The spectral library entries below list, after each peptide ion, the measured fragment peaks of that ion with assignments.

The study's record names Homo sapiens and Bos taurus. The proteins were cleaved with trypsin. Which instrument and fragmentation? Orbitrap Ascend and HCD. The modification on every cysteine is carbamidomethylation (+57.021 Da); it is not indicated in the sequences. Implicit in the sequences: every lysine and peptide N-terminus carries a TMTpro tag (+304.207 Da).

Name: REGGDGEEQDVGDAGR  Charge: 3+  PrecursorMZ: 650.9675
158.090 / 84 <y1-NH3>
175.117 / 138 <y1>
215.113 / 48 <y2-NH3>
230.168 / 24
286.150 / 37 <y3-NH3>
289.167 / 22
303.084 / 22
303.175 / 794 <y3>
303.266 / 23
304.173 / 67
361.707 / 51
409.709 / 22
410.214 / 597 <b5++>
418.199 / 30 <y4>
475.219 / 127 <y5>
503.244 / 99 <b7++>
503.753 / 36
553.767 / 43
567.293 / 24
567.763 / 123 <b8++>
568.252 / 73
574.288 / 393 <y6>
575.299 / 76
631.797 / 78 <b9++>
636.963 / 27
644.966 / 139 <prec-H2O+++>
645.297 / 198 <prec-NH3+++>
645.621 / 51
664.304 / 137
680.803 / 27 <b10-NH3++>
688.810 / 48
689.308 / 636 <y7>
689.790 / 244
693.321 / 26
738.846 / 58 <b11++>
739.331 / 50
767.346 / 30 <b12++>
800.350 / 26 <y8-NH3>
802.391 / 31 <b5-NH3>
817.376 / 109 <y8>
819.419 / 35 <b5>
824.380 / 35
824.865 / 637 <b13++>
825.852 / 32
850.371 / 33
859.416 / 22 <b6-NH3>
861.370 / 24
888.897 / 48 <b15++>
889.388 / 70
889.884 / 113
897.927 / 56
898.393 / 999
899.371 / 105
912.889 / 138
913.840 / 22
946.414 / 73 <y9>
979.420 / 27
988.467 / 27 <b7-NH3>
1132.479 / 325 <y11>
1133.467 / 143
1222.500 / 121
1251.494 / 25
1361.519 / 24 <y14>
1493.609 / 128
Match confidence: 99%